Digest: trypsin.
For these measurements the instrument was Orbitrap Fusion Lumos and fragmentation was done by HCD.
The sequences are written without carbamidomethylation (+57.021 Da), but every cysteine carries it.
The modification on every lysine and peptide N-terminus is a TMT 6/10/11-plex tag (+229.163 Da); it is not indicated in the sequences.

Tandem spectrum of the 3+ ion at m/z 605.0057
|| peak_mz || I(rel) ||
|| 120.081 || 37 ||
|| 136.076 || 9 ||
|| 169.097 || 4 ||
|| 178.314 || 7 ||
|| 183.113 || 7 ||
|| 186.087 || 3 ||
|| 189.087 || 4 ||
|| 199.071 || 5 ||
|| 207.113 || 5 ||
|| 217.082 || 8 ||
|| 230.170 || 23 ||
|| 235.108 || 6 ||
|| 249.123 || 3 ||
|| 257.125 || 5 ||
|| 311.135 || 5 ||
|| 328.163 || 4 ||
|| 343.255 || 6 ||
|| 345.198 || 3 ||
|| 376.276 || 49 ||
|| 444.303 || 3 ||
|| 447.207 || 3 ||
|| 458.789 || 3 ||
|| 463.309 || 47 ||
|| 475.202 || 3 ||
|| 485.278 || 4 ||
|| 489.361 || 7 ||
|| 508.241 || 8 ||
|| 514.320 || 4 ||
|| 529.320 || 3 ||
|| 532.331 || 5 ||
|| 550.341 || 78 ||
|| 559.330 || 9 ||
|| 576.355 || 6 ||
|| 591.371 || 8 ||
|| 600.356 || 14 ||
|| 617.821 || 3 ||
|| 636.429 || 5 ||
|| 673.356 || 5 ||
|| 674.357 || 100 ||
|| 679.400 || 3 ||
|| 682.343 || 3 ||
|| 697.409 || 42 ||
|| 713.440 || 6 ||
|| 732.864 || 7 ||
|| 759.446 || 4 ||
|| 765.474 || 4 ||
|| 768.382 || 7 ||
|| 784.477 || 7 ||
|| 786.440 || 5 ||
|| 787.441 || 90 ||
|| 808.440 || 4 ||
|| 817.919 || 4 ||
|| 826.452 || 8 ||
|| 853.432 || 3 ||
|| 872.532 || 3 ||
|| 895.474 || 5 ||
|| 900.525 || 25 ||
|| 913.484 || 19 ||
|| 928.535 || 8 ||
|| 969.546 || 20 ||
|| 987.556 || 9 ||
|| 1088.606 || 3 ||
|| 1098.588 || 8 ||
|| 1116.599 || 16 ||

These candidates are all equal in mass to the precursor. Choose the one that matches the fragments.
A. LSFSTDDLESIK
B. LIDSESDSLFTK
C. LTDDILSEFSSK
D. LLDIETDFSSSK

The answer is C.

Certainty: 99%
Fragment ions: 376.28 is y1, 463.31 is y2, 550.34 is y3, 697.41 is y4, 826.45 is y5, 913.48 is y6, 343.26 is b1, 444.30 is b2, 559.33 is b3, 674.36 is b4, 787.44 is b5, 900.53 is b6, 987.56 is b7, 1116.60 is b8, 532.33 is y3-H2O, 679.40 is y4-H2O, 808.44 is y5-H2O, 895.47 is y6-H2O, 969.55 is b7-H2O, 1098.59 is b8-H2O, 759.45 is a5, 872.53 is a6, 1088.61 is a8, 189.09 is internal TD-CO, 199.07 is internal TD-H2O, 207.11 is internal FS-CO, 217.08 is internal TD, 235.11 is internal FS, 120.08 is imm(F), 230.17 is tag ion